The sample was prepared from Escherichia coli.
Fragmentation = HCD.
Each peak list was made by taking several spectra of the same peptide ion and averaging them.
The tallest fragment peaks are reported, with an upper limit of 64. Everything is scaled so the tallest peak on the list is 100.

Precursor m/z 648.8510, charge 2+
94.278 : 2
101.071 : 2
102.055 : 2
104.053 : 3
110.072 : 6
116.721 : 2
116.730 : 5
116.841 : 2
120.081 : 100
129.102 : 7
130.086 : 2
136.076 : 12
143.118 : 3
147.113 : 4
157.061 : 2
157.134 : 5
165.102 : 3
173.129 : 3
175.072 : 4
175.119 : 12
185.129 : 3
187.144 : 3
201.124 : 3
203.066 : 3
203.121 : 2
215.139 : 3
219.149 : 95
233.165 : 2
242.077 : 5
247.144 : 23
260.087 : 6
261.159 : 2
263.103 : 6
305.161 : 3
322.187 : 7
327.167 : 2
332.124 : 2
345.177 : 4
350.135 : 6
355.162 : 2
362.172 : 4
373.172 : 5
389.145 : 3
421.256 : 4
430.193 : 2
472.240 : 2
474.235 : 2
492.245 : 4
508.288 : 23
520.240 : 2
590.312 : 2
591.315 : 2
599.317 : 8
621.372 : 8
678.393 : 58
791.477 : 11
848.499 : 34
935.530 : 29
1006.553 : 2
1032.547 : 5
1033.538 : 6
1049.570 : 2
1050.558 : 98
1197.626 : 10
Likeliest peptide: VFN[+0.9840]SGLGISVFR (near certain)
Formula: C60H93N15O17
Calculated monoisotopic mass: 1295.6874 Da
Cleavages seen: 11 of 11
Protein: Putative carbamoyltransferase YgeW (ygeW, Q46803)
Residues: 57-68
Fragment ions: [(120.081, "Imm-F"), (173.129, "int. IS-CO"), (175.072, "int. N[+0.9840]S-CO"), (175.119, "y(1)+"), (201.124, "int. IS"), (203.066, "int. N[+0.9840]S"), (219.149, "a(2)+"), (242.077, "int. N[+0.9840]SG-H2O"), (247.144, "b(2)+"), (260.087, "int. N[+0.9840]SG"), (263.103, "int. FN[+0.9840]"), (305.161, "y(2)-NH3+"), (322.187, "y(2)+"), (332.124, "int. FN[+0.9840]S-H2O"), (350.135, "int. FN[+0.9840]S"), (362.172, "b(3)+"), (373.172, "int. N[+0.9840]SGL"), (421.256, "y(3)+"), (508.288, "y(4)+"), (590.312, "y(11)-H2O++"), (599.317, "y(11)++"), (621.372, "y(5)+"), (678.393, "y(6)+"), (791.477, "y(7)+"), (848.499, "y(8)+"), (935.530, "y(9)+"), (1032.547, "y(10)-H2O+"), (1033.538, "y(10)-NH3+"), (1050.558, "y(10)+"), (1197.626, "y(11)+")]